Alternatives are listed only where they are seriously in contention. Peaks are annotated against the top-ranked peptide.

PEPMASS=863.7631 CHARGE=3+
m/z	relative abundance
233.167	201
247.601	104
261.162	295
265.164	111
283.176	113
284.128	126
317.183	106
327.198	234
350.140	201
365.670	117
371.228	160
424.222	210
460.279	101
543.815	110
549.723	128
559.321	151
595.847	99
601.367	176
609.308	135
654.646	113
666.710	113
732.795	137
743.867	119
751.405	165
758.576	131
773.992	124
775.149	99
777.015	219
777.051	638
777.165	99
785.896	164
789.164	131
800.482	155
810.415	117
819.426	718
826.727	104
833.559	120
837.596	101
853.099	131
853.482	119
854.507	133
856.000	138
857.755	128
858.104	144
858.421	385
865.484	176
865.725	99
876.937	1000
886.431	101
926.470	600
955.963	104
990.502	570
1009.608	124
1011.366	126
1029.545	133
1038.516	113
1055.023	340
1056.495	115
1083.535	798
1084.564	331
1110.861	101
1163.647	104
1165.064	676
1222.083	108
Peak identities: 819.426 = y15(2+); 876.937 = y16(2+); 926.470 = y17(2+); 990.502 = y18(2+); 1055.023 = y19(2+); 1083.535 = y20(2+); 1165.064 = y21(2+); 777.051 = y21(3+); 261.162 = b2; 424.222 = b3; 810.415 = y15-18(2+); 233.167 = a2; 857.755 = prec-18(3+)
Proposed peptides:
- FLYGEQVDGTAFVIFGVQDGDRR | 0.90
Mods: none
Precursor mass error: +0.6 ppm
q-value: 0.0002
Taxon: Bos taurus
Observed mass: 2588.267 Da
Order not shown by the fragments: F1-L2, G9-R23

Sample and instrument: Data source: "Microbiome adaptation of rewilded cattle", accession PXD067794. The sample was taken from Bos taurus. Experimental condition: material: feces; setting: rewilded free-ranging herd, forest and coastal foraging; extract: microbial cell protein, in-gel tryptic digest. Enzymatic digestion was performed using trypsin. MS instrument: timsTOF Pro.